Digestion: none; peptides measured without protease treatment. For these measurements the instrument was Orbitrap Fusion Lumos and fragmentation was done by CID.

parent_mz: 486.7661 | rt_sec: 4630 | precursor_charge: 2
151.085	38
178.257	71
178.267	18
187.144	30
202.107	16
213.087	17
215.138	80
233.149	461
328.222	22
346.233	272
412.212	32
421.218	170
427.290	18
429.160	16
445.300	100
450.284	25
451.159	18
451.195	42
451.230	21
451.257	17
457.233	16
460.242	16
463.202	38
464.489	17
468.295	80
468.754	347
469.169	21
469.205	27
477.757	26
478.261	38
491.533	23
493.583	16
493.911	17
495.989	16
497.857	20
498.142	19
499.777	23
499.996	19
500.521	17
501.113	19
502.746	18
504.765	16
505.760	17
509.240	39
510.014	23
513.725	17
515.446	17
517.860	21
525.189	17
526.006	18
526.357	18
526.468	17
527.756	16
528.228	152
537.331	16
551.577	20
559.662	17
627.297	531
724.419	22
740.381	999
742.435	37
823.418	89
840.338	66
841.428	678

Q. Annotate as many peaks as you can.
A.
233.149,y2+ +TL
346.233,y3+ +I
445.300,y4+ +V
213.087,b2+ +DP
429.160,b4+ +SE
528.228,b5+ +V
627.297,b6+ +V
740.381,b7+ +I
841.428,b8+ +T
215.138,y2-H2O+
328.222,y3-H2O+
427.290,y4-H2O+
526.357,y5-H2O+
742.435,y7-H2O+
823.418,b8-H2O+
477.757,precursor-H2O++

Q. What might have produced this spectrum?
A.
#1 DPSEVVITL, confident, 99%

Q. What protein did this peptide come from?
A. NFX1-type zinc finger-containing protein 1 (ZNFX1, Q9P2E3), residues 156 to 164.

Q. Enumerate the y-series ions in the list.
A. y2, y3 and y4.